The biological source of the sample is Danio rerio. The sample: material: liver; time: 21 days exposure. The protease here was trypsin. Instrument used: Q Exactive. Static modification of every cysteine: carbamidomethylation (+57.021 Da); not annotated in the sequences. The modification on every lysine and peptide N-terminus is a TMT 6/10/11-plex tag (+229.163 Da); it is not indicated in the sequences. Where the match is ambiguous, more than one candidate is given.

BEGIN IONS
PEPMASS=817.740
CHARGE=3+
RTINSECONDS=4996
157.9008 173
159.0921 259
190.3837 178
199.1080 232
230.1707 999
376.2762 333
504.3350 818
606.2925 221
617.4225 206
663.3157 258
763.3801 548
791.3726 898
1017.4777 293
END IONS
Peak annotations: 376.28 is y1+, 504.34 is y2+, 617.42 is y3+, 606.29 is b3+, 663.32 is b4+, 791.37 is b5+, 1017.48 is b7+, 763.38 is a5+, 159.09 is immonium W, 230.17 is tag ion
Top candidate: MNMGQPEPGDWNTFLQK, very likely
Modified residues: only the fixed ones
Calculated mass: 2450.2128 Da
Measured neutral mass: 2450.198 Da
Residues whose order the peaks leave open: M1-M3, P6-E7, P8-F14